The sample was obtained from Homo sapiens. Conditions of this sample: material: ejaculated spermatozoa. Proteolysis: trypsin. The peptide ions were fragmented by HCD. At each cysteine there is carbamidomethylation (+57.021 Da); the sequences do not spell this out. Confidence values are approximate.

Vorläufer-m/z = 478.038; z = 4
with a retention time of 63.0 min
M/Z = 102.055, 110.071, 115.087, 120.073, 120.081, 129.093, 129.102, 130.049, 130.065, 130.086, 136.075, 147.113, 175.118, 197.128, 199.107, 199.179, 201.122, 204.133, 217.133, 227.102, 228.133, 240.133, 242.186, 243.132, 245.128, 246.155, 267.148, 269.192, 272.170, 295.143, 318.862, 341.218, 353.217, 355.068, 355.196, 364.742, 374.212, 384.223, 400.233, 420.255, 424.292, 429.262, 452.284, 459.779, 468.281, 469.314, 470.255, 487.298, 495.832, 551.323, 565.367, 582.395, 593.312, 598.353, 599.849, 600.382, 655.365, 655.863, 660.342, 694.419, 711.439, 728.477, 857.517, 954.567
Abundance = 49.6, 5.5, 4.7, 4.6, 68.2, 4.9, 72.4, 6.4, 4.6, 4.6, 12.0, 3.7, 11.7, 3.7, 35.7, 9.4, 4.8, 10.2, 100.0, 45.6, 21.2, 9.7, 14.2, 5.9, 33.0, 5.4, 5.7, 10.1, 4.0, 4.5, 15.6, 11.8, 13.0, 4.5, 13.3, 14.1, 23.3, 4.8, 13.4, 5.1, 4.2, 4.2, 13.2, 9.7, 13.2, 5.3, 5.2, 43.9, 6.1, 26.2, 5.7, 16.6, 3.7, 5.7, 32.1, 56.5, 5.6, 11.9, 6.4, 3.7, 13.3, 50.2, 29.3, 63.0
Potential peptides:
  LKVQLEPFPEKLLQAR, near certain
PTMs: none | Formula: C89H149N23O23 | Share of listed intensity explained: 78% | Bonds covered: 13 of 15 | Protein: Deoxyguanosine kinase, mitochondrial (DGUOK, Q16854) | Order not fixed by the main ion series: L1-K2, V3-Q4
Peaks accounted for: 102.055 [immonium E] | 120.081 [immonium F] | 175.118 [y1] | 199.107 [int. EP-CO] | 217.133 [int. PF-CO] | 227.102 [int. EP] | 228.133 [int. VQ] | 242.186 [b2] | 243.132 [int. LE] | 245.128 [int. PF] | 246.155 [y2] | 318.862 [y8^3] | 341.218 [int. VQL] | 355.196 [int. PEK] | 364.742 [y6^2] | 374.212 [y3] | 400.233 [y10^3] | 420.255 [y7-H2O^2] | 429.262 [y7^2] | 452.284 [b4-NH3] | 468.281 [int. PEKL] | 469.314 [b4] | 487.298 [y4] | 551.323 [y9^2] | 565.367 [b5-NH3] | 582.395 [b5] | 599.849 [y10^2] | 600.382 [y5] | 655.365 [y11-H2O^2] | 655.863 [y11-NH3^2] | 694.419 [b6-NH3] | 711.439 [b6] | 728.477 [y6] | 857.517 [y7] | 954.567 [y8]